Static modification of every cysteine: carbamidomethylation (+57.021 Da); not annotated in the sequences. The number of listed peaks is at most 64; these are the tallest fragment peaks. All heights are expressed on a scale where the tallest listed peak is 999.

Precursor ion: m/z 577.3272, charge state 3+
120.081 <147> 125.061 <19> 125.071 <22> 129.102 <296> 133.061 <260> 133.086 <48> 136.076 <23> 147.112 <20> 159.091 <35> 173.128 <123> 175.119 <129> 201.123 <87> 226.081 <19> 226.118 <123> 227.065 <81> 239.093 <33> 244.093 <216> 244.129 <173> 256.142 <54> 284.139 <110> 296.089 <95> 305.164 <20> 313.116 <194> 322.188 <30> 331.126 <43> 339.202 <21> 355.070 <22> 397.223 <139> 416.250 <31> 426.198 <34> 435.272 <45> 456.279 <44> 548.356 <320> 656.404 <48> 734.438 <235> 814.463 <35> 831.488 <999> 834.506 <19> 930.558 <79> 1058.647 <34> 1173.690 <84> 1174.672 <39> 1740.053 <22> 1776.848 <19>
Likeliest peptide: DQSLIDKVPWLIFR (0.99)
Mods: none
Formula: C82H128N20O21
Precursor error: +2.0 ppm
Intensity explained: 76%
Cleavages seen: 11 of 13
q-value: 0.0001
Precursor neutral mass: 1728.960 Da
Stretches of unproven order: D1-Q2
Peak assignments: 175.119 is y1, 322.188 is y2, 435.272 is y3, 548.356 is y4, 734.438 is y5, 831.488 is y6, 416.250 is y6++, 930.558 is y7, 1058.647 is y8, 1173.690 is y9, 244.093 is b2, 331.126 is b3, 305.164 is y2-NH3, 814.463 is y6-NH3, 226.081 is b2-H2O, 227.065 is b2-NH3, 313.116 is b3-H2O, 426.198 is b4-H2O, 173.128 is int. SL-CO, 201.123 is int. SL, 244.129 is int. DK, 256.142 is int. PW-CO, 284.139 is int. PW, 397.223 is int. PWL, 456.279 is int. IDKV, 120.081 is immonium F, 159.091 is immonium W

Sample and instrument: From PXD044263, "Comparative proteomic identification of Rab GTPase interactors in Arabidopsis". The material is from Arabidopsis thaliana. Sample details: strain: Col-0; material: roots; treatment: naphthyl acetic acid; dose: 5 µM; time: 3 days after treatment (17 days growth); medium: 0.3x Murashige and Skoog, 1% sucrose, liquid; extract: anti-GFP co-immunoprecipitation of crosslinked microsomes. The peptides come from proteins digested with trypsin. Tandem mass spectra were obtained on Q Exactive.